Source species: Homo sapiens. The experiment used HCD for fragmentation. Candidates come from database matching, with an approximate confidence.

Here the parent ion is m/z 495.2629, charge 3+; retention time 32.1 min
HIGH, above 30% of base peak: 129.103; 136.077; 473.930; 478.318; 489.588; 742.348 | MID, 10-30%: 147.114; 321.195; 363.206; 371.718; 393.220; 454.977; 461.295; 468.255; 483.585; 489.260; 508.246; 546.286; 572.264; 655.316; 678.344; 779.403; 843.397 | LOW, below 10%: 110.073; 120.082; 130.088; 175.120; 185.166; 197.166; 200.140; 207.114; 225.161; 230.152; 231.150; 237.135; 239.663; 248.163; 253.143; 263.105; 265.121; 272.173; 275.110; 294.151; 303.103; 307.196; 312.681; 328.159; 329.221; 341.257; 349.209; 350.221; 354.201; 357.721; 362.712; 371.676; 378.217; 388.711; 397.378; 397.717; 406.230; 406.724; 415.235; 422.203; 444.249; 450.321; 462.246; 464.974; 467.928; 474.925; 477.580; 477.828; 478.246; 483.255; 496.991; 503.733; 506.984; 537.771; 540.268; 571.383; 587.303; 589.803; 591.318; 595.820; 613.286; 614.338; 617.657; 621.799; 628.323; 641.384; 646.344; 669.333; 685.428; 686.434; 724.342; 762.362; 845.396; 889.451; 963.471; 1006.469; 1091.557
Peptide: KIVHYTSFDVM(+15.99)K (99%)
Modified residues: oxidation on M11
Mass error: +8.6 ppm
Neutral mass: 1482.767 Da
Residues whose order the peaks leave open: none
Fragment ions:
m/z 110.073: Imm-H
m/z 120.082: Imm-F
m/z 129.103: y1-H2O
m/z 130.088: y1-NH3
m/z 136.077: Imm-Y
m/z 147.114: y1
m/z 225.161: b2-NH3
m/z 230.152: y2-CH4SO
m/z 231.150: b4-NH3^2+
m/z 237.135: internal VH
m/z 239.663: b4^2+
m/z 263.105: internal FD
m/z 265.121: internal YT
m/z 294.151: y2
m/z 312.681: b5-NH3^2+
m/z 321.195: b5^2+
m/z 328.159: y5^2+
m/z 329.221: y3-CH4SO
m/z 341.257: b3
m/z 350.221: internal IVH
m/z 362.712: b6-H2O^2+
m/z 363.206: b6-NH3^2+
m/z 371.676: y6^2+
m/z 371.718: b6^2+
m/z 393.220: y3
m/z 406.230: b7-H2O^2+
m/z 406.724: b7-NH3^2+
m/z 415.235: b7^2+
m/z 422.203: y7^2+
m/z 444.249: y4-CH4SO
m/z 450.321: a4
m/z 461.295: b4-NH3
m/z 473.930: precursor-CH4SO^3+
m/z 478.318: b4
m/z 489.260: precursor-H2O^3+
m/z 489.588: precursor-NH3^3+
m/z 503.733: y8^2+
m/z 508.246: y4
m/z 537.771: b9-NH3^2+
m/z 540.268: y9-CH4SO^2+
m/z 546.286: b9^2+
m/z 572.264: y9^2+
m/z 587.303: b10-NH3^2+
m/z 589.803: y10-CH4SO^2+
m/z 591.318: y5-CH4SO
m/z 595.820: b10^2+
m/z 613.286: y10-NH3^2+
m/z 621.799: y10^2+
m/z 641.384: b5
m/z 646.344: y11-CH4SO^2+
m/z 655.316: y5
m/z 669.333: b11^2+
m/z 678.344: y11^2+
m/z 724.342: y6-H2O
m/z 742.348: y6
m/z 779.403: y7-CH4SO
m/z 843.397: y7
m/z 1006.469: y8
m/z 1091.557: b9